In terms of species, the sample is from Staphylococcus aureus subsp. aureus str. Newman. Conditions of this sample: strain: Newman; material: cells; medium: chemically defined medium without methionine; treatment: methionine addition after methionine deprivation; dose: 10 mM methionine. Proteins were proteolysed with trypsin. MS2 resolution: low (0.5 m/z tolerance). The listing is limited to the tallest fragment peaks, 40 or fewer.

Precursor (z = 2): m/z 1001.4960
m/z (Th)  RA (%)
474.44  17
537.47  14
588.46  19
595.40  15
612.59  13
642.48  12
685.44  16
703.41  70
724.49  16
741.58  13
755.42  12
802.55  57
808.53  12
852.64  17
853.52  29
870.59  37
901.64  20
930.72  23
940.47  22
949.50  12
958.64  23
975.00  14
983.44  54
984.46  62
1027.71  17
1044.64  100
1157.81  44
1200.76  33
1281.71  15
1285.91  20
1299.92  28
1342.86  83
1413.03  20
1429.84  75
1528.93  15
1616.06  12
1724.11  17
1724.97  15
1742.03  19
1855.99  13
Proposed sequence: SIADSVSGQLNQVDNNVNK - secure, 99%
PTMs: none | Chemical formula: C81H136N26O33 | Calculated monoisotopic mass: 2000.9763 Da | Precursor mass error: +0.6 ppm
Peak assignments:
* 588.46 = y5
* 703.41 = y6
* 802.55 = y7
* 930.72 = y8
* 1044.64 = y9
* 1157.81 = y10
* 1285.91 = y11
* 1342.86 = y12
* 1429.84 = y13
* 1616.06 = y15
* 808.53 = y15++
* 901.64 = y17++
* 958.64 = b10
* 1200.76 = b12
* 1299.92 = b13
* 1742.03 = b17
* 1855.99 = b18
* 685.44 = y6-H2O
* 1027.71 = y9-NH3
* 642.48 = b7-H2O
* 1281.71 = b13-H2O
* 1724.11 = b17-H2O
* 474.44 = y4 or b5
* 1528.93 = y14 or b15